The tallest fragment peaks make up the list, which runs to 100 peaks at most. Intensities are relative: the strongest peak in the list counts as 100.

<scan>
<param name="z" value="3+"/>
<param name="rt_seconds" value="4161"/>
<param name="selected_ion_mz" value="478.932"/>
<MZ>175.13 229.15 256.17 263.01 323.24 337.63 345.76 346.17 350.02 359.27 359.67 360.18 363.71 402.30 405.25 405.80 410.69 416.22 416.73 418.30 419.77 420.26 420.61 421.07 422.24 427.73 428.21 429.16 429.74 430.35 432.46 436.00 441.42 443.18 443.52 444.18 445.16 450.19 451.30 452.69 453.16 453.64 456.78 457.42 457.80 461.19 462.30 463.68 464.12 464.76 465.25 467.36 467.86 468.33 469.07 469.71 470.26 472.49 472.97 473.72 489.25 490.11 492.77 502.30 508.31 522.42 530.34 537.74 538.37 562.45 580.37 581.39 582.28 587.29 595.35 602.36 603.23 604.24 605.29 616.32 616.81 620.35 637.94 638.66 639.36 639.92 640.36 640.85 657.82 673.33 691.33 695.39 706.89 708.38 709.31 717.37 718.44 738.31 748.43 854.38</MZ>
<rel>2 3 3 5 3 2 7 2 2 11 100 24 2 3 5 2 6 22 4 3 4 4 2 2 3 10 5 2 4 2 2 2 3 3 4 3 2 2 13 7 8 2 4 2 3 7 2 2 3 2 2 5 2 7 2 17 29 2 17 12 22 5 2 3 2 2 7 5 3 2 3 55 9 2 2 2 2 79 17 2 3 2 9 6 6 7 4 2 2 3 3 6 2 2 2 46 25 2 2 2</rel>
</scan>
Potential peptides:
- [TMTpro]-YLHIDGAWR (confident)
Modified residues: a TMTpro tag on the N-terminus
Molecular formula: C61[13C]7H100N16[15N]2O16
Calculated mass: 1433.7740 Da
Matched intensity: 42%
Bond coverage: 6 of 8
Residues whose order the peaks leave open: A7-R9
Peak identities:
- 604.24: y5
- 581.39: b2
- 717.37: y6
- 360.18: b3++
- 489.25: y4
- 416.22: b4++
- 605.29: y5 isotope
- 472.97: precursor-H2O+++
- 359.27: y6++
- 427.73: y7++
- 582.28: b2 isotope
- 468.33: b1
- 490.11: y4 isotope
- 502.30: b6++
- 854.38: y7

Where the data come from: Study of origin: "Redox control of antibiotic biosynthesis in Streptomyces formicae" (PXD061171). Origin (species): Streptomyces formicae. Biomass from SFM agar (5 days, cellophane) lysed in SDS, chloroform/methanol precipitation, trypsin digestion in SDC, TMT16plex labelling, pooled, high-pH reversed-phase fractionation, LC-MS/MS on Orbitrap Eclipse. Recorded for this sample: material: whole-cell biomass; medium: SFM agar; time: 5 days growth. The digestion used trypsin. MS/MS on Orbitrap Eclipse, fragmentation by CID. MS2 resolution: low (0.5 m/z tolerance).